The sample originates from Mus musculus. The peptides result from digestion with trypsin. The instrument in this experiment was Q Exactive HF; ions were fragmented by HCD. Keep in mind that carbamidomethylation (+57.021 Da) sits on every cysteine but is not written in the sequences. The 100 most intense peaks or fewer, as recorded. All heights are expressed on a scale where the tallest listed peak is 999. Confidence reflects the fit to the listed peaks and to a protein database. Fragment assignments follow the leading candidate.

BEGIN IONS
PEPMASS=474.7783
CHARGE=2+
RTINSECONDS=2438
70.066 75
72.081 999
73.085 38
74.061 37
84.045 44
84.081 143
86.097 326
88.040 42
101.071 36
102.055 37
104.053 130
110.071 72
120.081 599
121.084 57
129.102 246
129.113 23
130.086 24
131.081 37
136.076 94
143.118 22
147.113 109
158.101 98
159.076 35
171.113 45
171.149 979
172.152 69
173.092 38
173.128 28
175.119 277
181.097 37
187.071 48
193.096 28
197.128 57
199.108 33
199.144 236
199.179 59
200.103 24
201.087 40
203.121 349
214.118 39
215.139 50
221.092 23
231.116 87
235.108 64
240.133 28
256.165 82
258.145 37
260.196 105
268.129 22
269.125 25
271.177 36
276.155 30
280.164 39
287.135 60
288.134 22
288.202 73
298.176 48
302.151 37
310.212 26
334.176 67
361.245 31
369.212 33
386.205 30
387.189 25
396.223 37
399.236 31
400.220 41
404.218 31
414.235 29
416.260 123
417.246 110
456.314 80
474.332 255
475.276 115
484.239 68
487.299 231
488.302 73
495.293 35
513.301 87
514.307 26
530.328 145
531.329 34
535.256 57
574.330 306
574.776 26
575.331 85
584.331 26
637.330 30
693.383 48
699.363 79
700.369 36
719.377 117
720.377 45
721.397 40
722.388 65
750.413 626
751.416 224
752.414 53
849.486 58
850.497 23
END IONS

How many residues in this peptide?
The peptide has 8 residues.

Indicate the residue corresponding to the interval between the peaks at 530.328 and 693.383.
The residue mass of tyrosine (Y) is 163.063, which matches the gap of 163.055.

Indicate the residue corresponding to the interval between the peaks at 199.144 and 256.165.
The step is 57.021; glycine (G) has residue mass 57.021 and matches it.

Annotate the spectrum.
175.119 y1 +R, 417.246 y3 +IE, 530.328 y4 +I, 693.383 y5 +Y, 750.413 y6 +G, 849.486 y7 +V, 199.144 b2 +VV, 256.165 b3 +G, 287.135 y2-NH3, 399.236 y3-H2O, 400.220 y3-NH3, 513.301 y4-NH3, 171.149 a2, 193.096 int. GY-CO, 221.092 int. GY, 334.176 int. GYI, 72.081 V immonium, 84.045 E-H2O immonium, 86.097 L/I immonium, 102.055 E immonium, 129.113 R immonium, 136.076 Y immonium, 73.085 V immonium 13C, 172.152 a2 13C, 514.307 y4-NH3 13C, 531.329 y4 13C, 751.416 y6 13C, 752.414 y6 13C2, 850.497 y7 13C

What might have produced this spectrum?
VVGYIIER
How sure: 99%
Next best: none
Another precursor seems to contribute: KSPTVADFSAQIR (3+, m/z 473.92): 288.202 y2, 414.235 b4, 416.260 y3, 487.299 y4, 574.330 y5, 699.363 b7, 721.397 y6